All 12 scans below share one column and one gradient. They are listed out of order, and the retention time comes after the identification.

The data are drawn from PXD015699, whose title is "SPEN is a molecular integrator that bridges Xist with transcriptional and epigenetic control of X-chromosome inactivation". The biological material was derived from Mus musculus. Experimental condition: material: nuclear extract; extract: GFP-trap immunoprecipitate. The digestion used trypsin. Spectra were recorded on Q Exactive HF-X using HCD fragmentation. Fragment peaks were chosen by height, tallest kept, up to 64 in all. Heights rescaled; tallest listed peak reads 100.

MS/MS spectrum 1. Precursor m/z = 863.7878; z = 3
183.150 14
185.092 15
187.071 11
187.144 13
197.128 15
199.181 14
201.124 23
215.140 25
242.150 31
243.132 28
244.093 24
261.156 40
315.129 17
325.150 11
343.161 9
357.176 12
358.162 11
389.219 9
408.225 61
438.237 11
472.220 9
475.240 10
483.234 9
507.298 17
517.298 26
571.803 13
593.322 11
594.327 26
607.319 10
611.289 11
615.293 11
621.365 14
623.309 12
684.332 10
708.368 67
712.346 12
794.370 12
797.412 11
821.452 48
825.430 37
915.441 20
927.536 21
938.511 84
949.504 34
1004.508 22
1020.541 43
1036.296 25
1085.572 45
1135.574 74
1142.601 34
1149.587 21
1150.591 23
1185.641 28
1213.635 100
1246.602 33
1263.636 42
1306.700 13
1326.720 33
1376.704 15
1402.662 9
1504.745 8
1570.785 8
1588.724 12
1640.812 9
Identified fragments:
261.16  y2
408.23  y3
507.30  y4
594.33  y5
708.37  y6
821.45  y7
949.50  y8
1020.54  y9
1135.57  y10
1263.64  y11
1376.70  y12
483.23  b3
611.29  b4
712.35  b5
825.43  b6
938.51  b7
1085.57  b8
1142.60  b9
571.80  b9^2
1213.64  b10
607.32  b10^2
1326.72  b11
1246.60  y11-NH3
623.31  y11-H2O^2
1185.64  a10
187.07  int(DA)
187.14  int(TL-CO)
197.13  int(TL-H2O)
215.14  int(TL)
242.15  int(LQ)
244.09  int(QD)
315.13  int(QDA)
357.18  int(LQD)
389.22  int(LFGA)
Possible sequences:
- YYRQTLLFGALQDAQINSVFNK | 99%
tR = 81.9 min

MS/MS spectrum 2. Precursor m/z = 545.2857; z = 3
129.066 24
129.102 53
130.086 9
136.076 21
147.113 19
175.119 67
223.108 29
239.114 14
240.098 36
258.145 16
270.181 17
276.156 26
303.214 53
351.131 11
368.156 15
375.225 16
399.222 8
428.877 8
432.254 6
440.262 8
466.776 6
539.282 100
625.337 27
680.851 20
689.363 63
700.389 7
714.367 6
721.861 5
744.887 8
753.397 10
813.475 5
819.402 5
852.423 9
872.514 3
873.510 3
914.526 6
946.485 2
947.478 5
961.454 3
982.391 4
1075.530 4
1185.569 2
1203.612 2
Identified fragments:
175.12  y1
303.21  y2
432.25  y3
689.36  y5
852.42  y6
625.34  y9^2
753.40  y11^2
680.85  y10-NH3^2
744.89  y11-NH3^2
239.11  b2-H2O
240.10  b2-NH3
368.16  b3-NH3
1185.57  b9-NH3
721.86  b11-NH3^2
539.28  precursor-H2O^3
258.15  int(EK)
136.08  imm. Y
Possible sequences:
- QQQQLRYEQEKR | 99%
tR = 19.7 min

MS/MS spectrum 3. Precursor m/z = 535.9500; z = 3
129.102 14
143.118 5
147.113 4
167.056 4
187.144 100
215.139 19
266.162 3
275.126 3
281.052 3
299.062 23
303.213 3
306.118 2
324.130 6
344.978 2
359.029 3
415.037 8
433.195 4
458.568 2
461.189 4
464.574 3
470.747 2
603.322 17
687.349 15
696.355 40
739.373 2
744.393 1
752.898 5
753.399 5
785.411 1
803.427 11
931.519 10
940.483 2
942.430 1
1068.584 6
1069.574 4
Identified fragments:
147.11  y1
303.21  y2
931.52  y7
1068.58  y8
603.32  y9^2
696.36  y11^2
464.57  y11^3
752.90  y12^2
215.14  b2
129.10  y1-H2O
687.35  y11-H2O^2
785.41  b7-H2O
187.14  a2
803.43  precursor^2
266.16  int(HK)
275.13  int(HH)
324.13  int(ADH)
461.19  int(ADHH)
753.40  y12^2 isotope
Possible sequences:
- TLADHHKEELERK | 99%
tR = 18.4 min

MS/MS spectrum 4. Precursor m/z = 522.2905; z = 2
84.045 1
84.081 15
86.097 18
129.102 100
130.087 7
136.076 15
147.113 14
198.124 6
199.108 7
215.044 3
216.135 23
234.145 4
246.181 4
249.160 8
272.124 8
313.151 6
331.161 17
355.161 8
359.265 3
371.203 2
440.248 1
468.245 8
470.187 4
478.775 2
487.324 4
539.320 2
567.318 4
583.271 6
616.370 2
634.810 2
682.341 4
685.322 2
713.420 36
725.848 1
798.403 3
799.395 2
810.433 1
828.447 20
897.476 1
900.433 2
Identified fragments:
147.11  y1
246.18  y2
359.27  y3
487.32  y4
616.37  y5
713.42  y6
828.45  y7
478.78  y8^2
216.14  b2
331.16  b3
685.32  b6
798.40  b7
897.48  b8
129.10  y1-H2O
130.09  y1-NH3
810.43  y7-H2O
198.12  b2-H2O
199.11  b2-NH3
313.15  b3-H2O
355.16  int(PEQ)
468.25  int(PEQL)
470.19  int(DPEQ)
567.32  int(PEQLV)
84.05  imm. E-H2O
84.08  imm. K-NH3
86.10  imm. L/I
Possible sequences:
- SKDPEQLVK | 99%
tR = 24.2 min

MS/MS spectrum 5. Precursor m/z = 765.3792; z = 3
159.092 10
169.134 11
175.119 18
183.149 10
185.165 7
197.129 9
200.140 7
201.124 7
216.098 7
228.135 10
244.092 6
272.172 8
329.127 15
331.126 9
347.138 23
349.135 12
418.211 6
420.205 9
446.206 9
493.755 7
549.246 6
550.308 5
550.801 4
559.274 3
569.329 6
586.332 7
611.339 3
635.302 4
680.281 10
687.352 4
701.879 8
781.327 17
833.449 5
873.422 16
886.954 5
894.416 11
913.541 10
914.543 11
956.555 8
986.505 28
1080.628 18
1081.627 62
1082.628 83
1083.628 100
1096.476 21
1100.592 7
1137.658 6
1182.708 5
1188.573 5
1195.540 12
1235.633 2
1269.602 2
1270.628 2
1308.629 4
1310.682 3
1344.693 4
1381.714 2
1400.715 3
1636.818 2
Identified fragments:
175.12  y1
420.21  y3
549.25  y4
680.28  y5
781.33  y6
894.42  y7
1096.48  y9
1195.54  y10
1308.63  y11
873.42  b8
986.51  b9
493.76  b9^2
1400.72  b13
159.09  imm. W
Possible sequences:
- SWRSPTTGIIVSDLTMEMNR | 99%
tR = 74.2 min

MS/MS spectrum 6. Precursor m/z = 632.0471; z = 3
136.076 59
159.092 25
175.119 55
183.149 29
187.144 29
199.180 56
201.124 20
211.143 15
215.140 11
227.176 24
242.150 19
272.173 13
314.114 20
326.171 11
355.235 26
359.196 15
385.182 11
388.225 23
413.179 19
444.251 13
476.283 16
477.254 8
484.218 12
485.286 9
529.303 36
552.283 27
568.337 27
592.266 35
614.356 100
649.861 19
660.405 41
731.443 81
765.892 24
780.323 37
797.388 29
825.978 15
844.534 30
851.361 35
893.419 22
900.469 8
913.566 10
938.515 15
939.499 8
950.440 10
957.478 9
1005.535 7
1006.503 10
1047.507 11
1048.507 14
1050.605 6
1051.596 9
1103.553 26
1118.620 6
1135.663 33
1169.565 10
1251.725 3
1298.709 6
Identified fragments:
175.12  y1
476.28  y4
660.41  y6
731.44  y7
844.53  y8
1135.66  y11
568.34  y11^2
1298.71  y12
649.86  y12^2
227.18  b2
355.24  b3
913.57  b8
1050.61  b9
1118.62  y11-NH3
825.98  y15-NH3^2
199.18  a2
136.08  imm. Y
Possible sequences:
- LLQLKYPGHLAAITLSR | 99%
tR = 60.5 min

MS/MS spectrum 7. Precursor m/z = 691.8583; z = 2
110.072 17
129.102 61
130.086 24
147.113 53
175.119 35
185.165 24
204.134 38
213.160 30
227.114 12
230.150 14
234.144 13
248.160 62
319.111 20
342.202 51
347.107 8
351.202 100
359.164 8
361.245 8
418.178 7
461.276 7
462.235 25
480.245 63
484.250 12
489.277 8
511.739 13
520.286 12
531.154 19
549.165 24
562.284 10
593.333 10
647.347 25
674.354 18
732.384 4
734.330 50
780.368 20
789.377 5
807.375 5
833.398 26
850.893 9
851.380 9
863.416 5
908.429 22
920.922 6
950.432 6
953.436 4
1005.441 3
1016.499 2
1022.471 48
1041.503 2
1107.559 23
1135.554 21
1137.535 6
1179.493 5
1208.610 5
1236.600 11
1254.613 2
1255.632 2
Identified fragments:
147.11  y1
248.16  y2
361.25  y3
732.38  y6
520.29  b4
780.37  b6
908.43  b7
1022.47  b8
511.74  b8^2
1135.55  b9
1236.60  b10
129.10  y1-H2O
130.09  y1-NH3
230.15  y2-H2O
480.25  y8-NH3^2
227.11  b2-NH3
1005.44  b8-NH3
1107.56  a9
1208.61  a10
Possible sequences:
- SRYLMEQNITK | 99%
tR = 32.7 min

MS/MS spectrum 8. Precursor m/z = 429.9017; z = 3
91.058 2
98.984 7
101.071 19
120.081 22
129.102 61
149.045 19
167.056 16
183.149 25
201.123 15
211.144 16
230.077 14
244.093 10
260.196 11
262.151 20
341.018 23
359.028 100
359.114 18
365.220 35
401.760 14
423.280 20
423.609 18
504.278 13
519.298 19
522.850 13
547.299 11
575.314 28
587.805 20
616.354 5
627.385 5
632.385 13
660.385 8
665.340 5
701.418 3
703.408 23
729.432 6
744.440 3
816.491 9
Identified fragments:
262.15  y2
504.28  y4
575.31  y5
703.41  y6
816.49  y7
587.81  y10^2
201.12  a2
Possible sequences:
- LDNEIKALESR | 99%
tR = 39.5 min

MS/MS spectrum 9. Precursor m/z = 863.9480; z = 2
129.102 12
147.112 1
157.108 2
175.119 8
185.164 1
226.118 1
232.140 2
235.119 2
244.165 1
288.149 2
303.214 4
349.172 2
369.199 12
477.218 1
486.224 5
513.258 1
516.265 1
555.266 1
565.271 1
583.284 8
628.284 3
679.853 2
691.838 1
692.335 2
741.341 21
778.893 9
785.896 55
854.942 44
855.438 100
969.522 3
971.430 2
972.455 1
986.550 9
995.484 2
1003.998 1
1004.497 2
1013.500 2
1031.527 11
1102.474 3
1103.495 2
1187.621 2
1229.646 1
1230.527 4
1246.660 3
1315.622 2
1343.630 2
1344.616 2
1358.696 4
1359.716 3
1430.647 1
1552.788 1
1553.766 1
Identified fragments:
175.12  y1
232.14  y2
369.20  y3
555.27  y5
741.34  y6
778.89  y13^2
986.55  b9
1229.65  b11
1358.70  b12
679.85  b12^2
1552.79  b14
157.11  y1-H2O
969.52  b9-NH3
854.94  precursor-H2O^2
855.44  precursor-NH3^2
Possible sequences:
- GLPPPPRRDWGEHGR | 99%
tR = 27.7 min

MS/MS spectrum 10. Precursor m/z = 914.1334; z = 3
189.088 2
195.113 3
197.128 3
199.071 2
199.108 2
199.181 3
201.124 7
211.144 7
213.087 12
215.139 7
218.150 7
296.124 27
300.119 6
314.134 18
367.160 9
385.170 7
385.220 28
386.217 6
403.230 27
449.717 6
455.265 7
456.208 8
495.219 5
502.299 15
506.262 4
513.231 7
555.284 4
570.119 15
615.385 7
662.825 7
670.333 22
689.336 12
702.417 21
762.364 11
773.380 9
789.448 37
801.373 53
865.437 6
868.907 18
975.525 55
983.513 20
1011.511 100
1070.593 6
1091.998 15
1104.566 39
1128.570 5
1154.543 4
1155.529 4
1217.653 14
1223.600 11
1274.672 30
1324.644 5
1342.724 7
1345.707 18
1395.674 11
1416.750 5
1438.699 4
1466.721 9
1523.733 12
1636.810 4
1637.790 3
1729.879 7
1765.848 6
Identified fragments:
218.15  y2
403.23  y4
502.30  y5
615.39  y6
702.42  y7
789.45  y8
975.53  y9
1104.57  y10
1217.65  y11
1274.67  y12
1345.71  y13
1416.75  y14
1729.88  y17
865.44  y17^2
385.22  b3
670.33  b6
801.37  b7
449.72  b8^2
1011.51  b9
506.26  b9^2
1223.60  b11
1324.64  b12
662.83  b12^2
1395.67  b13
1466.72  b14
1523.73  b15
762.36  b15^2
1636.81  b16
1765.85  b17
201.12  y2-NH3
386.22  y8-H2O^2
689.34  b13-H2O^2
773.38  a7
983.51  a9
211.14  int(PL)
213.09  int(DP)
296.12  int(PDT-H2O)
314.13  int(PDT)
385.17  int(PDTA)
456.21  int(PDTAA)
513.23  int(PDTAAG)
Possible sequences:
- RLDPGMMPLPDTAAGLEWSSLVNAAK | 99%
tR = 91.0 min

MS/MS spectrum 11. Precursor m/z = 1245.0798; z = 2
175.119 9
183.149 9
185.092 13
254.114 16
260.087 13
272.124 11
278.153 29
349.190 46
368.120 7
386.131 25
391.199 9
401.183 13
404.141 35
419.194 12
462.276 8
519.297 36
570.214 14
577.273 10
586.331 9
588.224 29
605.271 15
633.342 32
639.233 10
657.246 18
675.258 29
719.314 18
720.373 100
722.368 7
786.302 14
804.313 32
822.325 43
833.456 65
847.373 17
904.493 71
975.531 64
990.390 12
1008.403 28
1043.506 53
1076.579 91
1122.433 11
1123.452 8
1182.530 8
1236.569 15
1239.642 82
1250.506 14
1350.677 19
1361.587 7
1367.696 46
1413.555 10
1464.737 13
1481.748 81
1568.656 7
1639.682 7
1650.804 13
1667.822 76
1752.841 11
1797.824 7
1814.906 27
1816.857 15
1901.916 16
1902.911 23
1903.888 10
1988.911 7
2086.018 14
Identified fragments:
278.15  y2
349.19  y3
462.28  y4
519.30  y5
633.34  y6
720.37  y7
833.46  y8
904.49  y9
975.53  y10
1076.58  y11
1239.64  y12
1367.70  y13
1481.75  y14
1667.82  y15
1814.91  y16
1901.92  y17
2086.02  y19
1043.51  y19^2
404.14  b5
588.22  b7
675.26  b8
822.33  b9
1008.40  b10
1250.51  b12
1413.56  b13
1350.68  y13-NH3
1650.80  y15-NH3
386.13  b5-H2O
570.21  b7-H2O
657.25  b8-H2O
804.31  b9-H2O
990.39  b10-H2O
1639.68  b16-NH3
1236.57  precursor-NH3^2
185.09  int(PS)
254.11  int(PSS-H2O)
260.09  int(SGD)
272.12  int(PSS)
419.19  int(PSSF)
605.27  int(PSSFW)
719.31  int(PSSFWN)
1902.91  y17 isotope
Possible sequences:
- SGSGDPSSFWNQYTAALSNGLAMK | 99%
tR = 94.6 min

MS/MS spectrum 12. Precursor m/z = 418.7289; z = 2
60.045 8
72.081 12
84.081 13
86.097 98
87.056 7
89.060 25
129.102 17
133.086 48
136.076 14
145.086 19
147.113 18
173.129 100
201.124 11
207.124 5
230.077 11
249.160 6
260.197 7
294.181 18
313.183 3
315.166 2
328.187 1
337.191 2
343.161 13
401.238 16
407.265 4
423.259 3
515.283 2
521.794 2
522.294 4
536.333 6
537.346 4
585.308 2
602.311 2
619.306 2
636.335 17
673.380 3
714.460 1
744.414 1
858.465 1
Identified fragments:
147.11  y1
294.18  y2
407.27  y3
522.29  y4
636.34  y5
201.12  b2
315.17  b3
129.10  y1-H2O
619.31  y5-NH3
60.05  a1
173.13  a2
230.08  int(ND)
343.16  int(IND)
84.08  imm. K-NH3
86.10  imm. L/I
87.06  imm. N
Possible sequences:
- SINDIFK | 99%
tR = 50.7 min